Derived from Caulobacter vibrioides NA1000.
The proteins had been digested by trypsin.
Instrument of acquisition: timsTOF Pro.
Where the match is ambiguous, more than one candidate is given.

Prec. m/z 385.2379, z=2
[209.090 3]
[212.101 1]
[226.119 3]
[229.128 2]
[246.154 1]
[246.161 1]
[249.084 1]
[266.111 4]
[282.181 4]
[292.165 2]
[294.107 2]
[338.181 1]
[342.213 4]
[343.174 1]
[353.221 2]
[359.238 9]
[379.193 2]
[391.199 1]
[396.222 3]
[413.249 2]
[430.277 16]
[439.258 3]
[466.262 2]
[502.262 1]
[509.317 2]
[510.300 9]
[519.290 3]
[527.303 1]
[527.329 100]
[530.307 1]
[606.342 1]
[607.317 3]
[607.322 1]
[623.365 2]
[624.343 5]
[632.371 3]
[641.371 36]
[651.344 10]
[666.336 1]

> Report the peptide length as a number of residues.
Length: 7 residues.

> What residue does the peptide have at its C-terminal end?
Arginine [R].

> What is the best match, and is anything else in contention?
KNPALAR
Chance of being right: 99%
Alternatives: none close

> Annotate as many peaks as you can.
212.101	int. NP
226.119	b2-NH3
229.128	y2-NH3
246.154	y2
282.181	int. PAL
342.213	y3-NH3
359.238	y3
396.222	int. NPAL
413.249	y4-NH3
430.277	y4
510.300	y5-NH3
527.329	y5
624.343	y6-NH3
641.371	y6